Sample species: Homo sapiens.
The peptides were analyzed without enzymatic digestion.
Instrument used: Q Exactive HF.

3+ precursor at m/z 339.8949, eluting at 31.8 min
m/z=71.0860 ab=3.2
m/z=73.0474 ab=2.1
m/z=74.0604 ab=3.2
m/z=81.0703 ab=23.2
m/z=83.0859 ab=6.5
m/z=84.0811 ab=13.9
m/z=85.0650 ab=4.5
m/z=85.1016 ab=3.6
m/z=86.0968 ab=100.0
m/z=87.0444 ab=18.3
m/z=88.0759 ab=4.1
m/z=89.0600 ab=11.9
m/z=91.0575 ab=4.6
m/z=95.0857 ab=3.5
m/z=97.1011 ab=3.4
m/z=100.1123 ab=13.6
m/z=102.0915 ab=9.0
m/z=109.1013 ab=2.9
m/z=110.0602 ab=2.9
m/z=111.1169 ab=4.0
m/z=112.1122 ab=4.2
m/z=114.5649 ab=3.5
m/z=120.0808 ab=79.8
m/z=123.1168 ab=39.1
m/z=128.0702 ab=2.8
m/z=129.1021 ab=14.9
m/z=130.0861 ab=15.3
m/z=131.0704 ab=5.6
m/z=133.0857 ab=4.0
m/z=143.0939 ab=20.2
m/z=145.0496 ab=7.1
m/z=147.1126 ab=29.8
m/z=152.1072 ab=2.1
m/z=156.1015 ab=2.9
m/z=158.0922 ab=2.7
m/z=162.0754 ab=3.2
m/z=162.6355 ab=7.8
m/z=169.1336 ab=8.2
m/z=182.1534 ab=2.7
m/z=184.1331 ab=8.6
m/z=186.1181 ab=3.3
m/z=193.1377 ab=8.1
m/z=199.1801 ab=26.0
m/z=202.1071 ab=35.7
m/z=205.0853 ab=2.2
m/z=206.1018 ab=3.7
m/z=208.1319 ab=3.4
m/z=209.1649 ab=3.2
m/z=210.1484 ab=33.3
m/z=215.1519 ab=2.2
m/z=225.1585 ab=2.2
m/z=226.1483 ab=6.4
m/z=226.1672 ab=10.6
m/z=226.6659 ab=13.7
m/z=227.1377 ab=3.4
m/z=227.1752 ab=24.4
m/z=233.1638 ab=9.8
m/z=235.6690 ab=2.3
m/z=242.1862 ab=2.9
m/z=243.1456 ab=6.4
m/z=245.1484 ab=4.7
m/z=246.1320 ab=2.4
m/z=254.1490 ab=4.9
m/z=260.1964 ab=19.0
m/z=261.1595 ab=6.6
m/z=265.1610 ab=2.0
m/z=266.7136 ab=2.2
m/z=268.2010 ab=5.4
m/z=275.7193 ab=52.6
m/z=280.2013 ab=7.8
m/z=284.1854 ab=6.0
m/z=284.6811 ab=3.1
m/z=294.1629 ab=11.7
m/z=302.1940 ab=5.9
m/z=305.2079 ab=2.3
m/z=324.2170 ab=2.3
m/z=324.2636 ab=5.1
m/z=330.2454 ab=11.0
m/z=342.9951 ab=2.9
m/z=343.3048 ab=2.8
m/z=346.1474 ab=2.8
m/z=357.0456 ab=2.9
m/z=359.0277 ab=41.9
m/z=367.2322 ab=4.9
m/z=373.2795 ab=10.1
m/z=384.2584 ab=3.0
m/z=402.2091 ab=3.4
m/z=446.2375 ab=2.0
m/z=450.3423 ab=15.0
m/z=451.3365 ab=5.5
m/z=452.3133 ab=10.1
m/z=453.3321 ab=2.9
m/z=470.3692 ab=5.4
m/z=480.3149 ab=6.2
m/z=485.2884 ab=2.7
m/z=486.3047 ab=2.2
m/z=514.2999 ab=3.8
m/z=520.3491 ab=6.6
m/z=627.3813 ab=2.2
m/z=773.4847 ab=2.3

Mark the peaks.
{"86.0968": "immonium L/I", "120.0808": "immonium F", "147.1126": "y1", "199.1801": "a2", "227.1752": "b2", "260.1964": "y2", "130.0861": "y1-NH3", "129.1021": "y1-H2O", "84.0811": "immonium K-NH3", "373.2795": "y3", "520.3491": "y4", "480.3149": "b5-H2O", "367.2322": "b4-H2O", "74.0604": "y1^2", "209.1649": "b2-H2O", "242.1862": "y2-H2O", "773.4847": "y7-H2O", "627.3813": "b6-H2O"}

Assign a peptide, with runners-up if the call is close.
IIGTIFIIK 99%